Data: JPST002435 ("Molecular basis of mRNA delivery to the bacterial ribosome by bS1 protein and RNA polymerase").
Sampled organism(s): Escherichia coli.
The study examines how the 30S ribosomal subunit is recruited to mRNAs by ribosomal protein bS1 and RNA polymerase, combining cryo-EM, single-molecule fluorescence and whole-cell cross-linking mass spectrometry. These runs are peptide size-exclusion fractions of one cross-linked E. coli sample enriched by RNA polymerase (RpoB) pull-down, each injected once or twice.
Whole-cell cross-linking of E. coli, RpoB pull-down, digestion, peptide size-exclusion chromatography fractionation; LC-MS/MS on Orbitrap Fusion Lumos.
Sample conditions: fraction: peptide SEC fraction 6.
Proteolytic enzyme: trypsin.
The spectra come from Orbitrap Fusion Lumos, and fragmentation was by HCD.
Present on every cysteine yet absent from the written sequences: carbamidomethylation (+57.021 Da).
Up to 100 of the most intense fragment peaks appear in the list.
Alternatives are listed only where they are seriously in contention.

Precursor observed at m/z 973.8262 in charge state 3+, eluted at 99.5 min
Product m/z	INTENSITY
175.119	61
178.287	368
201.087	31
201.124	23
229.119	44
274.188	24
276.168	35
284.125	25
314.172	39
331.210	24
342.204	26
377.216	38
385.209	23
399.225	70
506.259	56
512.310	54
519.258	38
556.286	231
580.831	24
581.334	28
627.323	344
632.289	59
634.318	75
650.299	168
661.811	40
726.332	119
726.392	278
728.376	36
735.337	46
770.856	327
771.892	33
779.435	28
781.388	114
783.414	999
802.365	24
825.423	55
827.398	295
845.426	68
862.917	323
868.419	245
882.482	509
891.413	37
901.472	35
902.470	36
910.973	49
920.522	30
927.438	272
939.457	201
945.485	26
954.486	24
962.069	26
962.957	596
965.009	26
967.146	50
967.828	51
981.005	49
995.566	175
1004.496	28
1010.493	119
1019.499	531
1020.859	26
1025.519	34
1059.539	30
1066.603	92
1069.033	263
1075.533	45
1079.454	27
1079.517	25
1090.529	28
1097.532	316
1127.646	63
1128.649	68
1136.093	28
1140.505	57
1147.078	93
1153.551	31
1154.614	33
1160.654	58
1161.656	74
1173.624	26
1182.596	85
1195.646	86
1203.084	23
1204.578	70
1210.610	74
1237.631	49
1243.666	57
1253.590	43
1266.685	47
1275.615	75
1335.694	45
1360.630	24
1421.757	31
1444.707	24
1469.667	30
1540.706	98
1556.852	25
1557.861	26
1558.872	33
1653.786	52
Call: VGSGAFMPTYELSEALAEAIVGVAN[Ammonia-loss]GAGVR
Est. probability: 70%
Other candidates: something else (30%)
Marked peaks:
| m/z | ion |
|---|---|
| 175.119 | y1 +R |
| 274.188 | y2 +V |
| 331.210 | y3 +G |
| 556.286 | y6 +N[Ammonia-loss]GA |
| 627.323 | y7 +A |
| 726.392 | y8 +V |
| 783.414 | y9 +G |
| 882.482 | y10 +V |
| 995.566 | y11 +I |
| 1066.603 | y12 +A |
| 1195.646 | y13 +E |
| 1266.685 | y14 +A |
| 519.258 | b6 |
| 650.299 | b7 +M |
| 1140.505 | b11 |
| 1253.590 | b12 +L |
| 1469.667 | b14 +SE |
| 1540.706 | b15 +A |
| 1653.786 | b16 +L |
| 632.289 | b7-H2O |
| 967.828 | precursor-H2O+++ |
| 314.172 | int EAL |
| 385.209 | int EALA |